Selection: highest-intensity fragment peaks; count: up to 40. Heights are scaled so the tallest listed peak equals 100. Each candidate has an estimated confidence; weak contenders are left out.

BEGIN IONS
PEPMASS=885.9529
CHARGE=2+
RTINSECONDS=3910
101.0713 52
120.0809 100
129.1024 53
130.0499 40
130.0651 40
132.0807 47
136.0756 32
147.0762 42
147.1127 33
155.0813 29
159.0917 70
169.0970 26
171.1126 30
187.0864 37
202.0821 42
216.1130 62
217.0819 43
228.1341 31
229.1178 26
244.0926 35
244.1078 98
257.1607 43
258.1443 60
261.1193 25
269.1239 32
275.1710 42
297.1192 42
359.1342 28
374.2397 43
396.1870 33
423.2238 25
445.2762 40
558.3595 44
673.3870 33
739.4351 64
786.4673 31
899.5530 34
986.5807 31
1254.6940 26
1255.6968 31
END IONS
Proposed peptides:
1. GWDTGPGNSLLDLAVQK: secure, 99%
Modified residues: none
Chemical formula: C78H123N21O26
Calculated monoisotopic mass: 1769.8948 Da
Precursor error: -2.0 ppm
Explained intensity: 65%
Backbone bonds with an ion: 12 of 16
Measured neutral mass: 1769.891 Da
Order not shown by the fragments: G1-W2, T4-G5, P6-N8
Labelled peaks: 244.1078 b2 | 159.0917 Imm-W | 216.1130 a2 | 258.1443 y2-NH3 | 129.1024 y1-H2O | 101.0713 Imm-Q | 558.3595 y5 | 217.0819 int DT | 257.1607 y2-H2O | 374.2397 y3 | 202.0821 int NS | 275.1710 y2 | 445.2762 y4 | 899.5530 y8 | 673.3870 y6 | 147.1127 y1 | 269.1239 int PGN | 228.1341 int VQ | 786.4673 y7 | 1255.6968 y12+i | 986.5807 y9 | 171.1126 int AV | 155.0813 int GP | 359.1342 b3 | 1254.6940 y12 | 229.1178 int LD

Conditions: This sample is of Synechococcus elongatus PCC 7942 = FACHB-805 origin. Experimental condition: strain: PCC 7942; material: isolated thylakoid membranes; genotype: wild type; medium: BG11; treatment: growth light (40 µmol photons m-2 s-1); time: 14 days. Enzyme used for proteolysis: trypsin. Data acquired on Q Exactive.